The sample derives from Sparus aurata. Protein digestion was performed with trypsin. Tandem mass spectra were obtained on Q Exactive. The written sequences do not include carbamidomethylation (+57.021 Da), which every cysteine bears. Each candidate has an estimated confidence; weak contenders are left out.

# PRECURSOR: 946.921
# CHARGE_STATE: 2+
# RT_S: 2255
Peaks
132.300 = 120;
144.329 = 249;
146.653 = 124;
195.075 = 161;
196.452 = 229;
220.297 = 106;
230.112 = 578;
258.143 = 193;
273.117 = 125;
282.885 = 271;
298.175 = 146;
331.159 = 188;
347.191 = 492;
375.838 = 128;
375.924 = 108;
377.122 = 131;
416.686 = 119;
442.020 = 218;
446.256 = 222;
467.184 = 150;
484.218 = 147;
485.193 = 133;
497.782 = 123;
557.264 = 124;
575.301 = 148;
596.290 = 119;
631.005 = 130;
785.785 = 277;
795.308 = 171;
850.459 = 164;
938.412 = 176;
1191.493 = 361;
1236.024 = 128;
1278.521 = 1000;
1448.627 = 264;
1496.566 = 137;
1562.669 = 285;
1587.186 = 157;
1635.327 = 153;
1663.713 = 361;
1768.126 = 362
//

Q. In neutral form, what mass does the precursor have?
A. Evaluating 2 × (m/z − 1.00728) gives 1891.827 Da.

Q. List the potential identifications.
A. TQTNGISDDEEQEVAEK [99%]

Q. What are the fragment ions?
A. b2 at 230.112 | y2-H2O at 258.143 | TNG internal at 273.117 | b3 at 331.159 | y3 at 347.191 | y4 at 446.256 | b5-NH3 at 485.193 | y5 at 575.301 | y10 at 1191.493 | y11 at 1278.521 | y13 at 1448.627 | y14 at 1562.669 | y15 at 1663.713

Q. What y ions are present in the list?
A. y3, y4, y5, y10, y11, y13, y14 and y15.